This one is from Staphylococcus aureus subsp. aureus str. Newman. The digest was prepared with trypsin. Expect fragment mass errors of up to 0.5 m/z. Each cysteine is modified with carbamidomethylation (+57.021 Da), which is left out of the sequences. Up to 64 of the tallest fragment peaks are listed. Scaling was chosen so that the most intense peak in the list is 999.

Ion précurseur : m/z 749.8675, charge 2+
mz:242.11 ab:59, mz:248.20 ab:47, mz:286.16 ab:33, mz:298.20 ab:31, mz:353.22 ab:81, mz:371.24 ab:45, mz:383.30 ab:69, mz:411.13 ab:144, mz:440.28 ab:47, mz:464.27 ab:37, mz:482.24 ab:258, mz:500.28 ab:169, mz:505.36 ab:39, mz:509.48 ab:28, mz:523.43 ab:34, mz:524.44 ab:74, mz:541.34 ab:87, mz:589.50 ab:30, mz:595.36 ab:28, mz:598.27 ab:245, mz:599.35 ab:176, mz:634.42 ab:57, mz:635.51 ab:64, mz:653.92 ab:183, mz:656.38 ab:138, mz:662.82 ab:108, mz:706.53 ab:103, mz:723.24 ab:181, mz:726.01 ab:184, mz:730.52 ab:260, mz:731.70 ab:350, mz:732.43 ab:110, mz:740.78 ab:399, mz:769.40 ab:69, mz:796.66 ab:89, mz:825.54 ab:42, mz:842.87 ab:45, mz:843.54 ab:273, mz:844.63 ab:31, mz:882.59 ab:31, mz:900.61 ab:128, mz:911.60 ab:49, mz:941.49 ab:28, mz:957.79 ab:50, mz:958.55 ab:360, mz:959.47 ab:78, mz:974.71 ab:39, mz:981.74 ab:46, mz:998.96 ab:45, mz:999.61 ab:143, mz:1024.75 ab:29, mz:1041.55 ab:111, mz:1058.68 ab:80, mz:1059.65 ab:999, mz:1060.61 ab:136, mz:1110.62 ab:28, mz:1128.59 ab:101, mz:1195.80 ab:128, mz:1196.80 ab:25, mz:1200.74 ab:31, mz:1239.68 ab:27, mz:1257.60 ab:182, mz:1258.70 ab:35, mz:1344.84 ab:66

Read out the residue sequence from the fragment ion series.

The precursor at m/z 749.8675, charge 2+, has a neutral mass of 1497.720 Da.

y-ion series, C-terminus onward, starting at 19.018 (water plus a proton):
y? 242.11: +223.09 = residues not identified by this step
y? 371.24: +129.13 = E
y? 500.28: +129.04 = E
y? 599.35: +99.07 = V
y? 730.52: +131.17 = M
y? 843.54: +113.02 = L/I
y? 958.55: +115.01 = D
y? 1059.65: +101.10 = T
y? 1195.80: +136.15 = residues not identified by this step
Subtract the last y ion from the whole peptide (MH+): 302.93 = a mass that would fit F + R, or M(+15.99) + R

b ladder (N-terminus first), start = proton (1.007):
b? 440.28: +439.27 = residues not identified by this step
b? 541.34: +101.06 = T
b? 656.38: +115.04 = D
b? 769.40: +113.02 = L/I
b? 900.61: +131.21 = M
b? 999.61: +99.00 = V
b? 1128.59: +128.98 = E
b? 1257.60: +129.01 = E
Remainder from the last b ion to MH+ minus water: 223.12 = residues not identified by this step

Partial sequence: <gap 302.93><gap 136.15>TDLMVEE<gap 223.09>. Any L could be I.

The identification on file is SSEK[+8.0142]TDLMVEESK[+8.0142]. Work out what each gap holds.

302.93 = SSE (calculated 303.107)
136.15 = K[+8.0142] (calculated 136.109)
223.09 = SK[+8.0142] (calculated 223.141)
The peptide's calculated mass is 1497.720 Da.

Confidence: very strong, 99%
What each peak is: y2 (242.11); b3-H2O (286.16); y3-H2O (353.22); y3 (371.24); b4 (440.28); y4-H2O (482.24); y4 (500.28); b5-H2O (523.43); b5-NH3 (524.44); b5 (541.34); y10 2+ (598.27); y5 (599.35); y11-H2O 2+ (653.92); b6 (656.38); y11 2+ (662.82); y12 2+ (706.53); y6 (730.52); p-H2O 2+ (740.78); b7 (769.40); y7-H2O (825.54); y7 (843.54); y7 iso1 (844.63); b8-H2O (882.59); b8 (900.61); y8-NH3 (941.49); y8 (958.55); y8 iso1 (959.47); b9 (999.61); y9-H2O (1041.55); y9 (1059.65); y9 iso1 (1060.61); b10-H2O (1110.62); b10 (1128.59); y10 (1195.80); y10 iso1 (1196.80); b11-H2O (1239.68); b11 (1257.60); b11 iso1 (1258.70)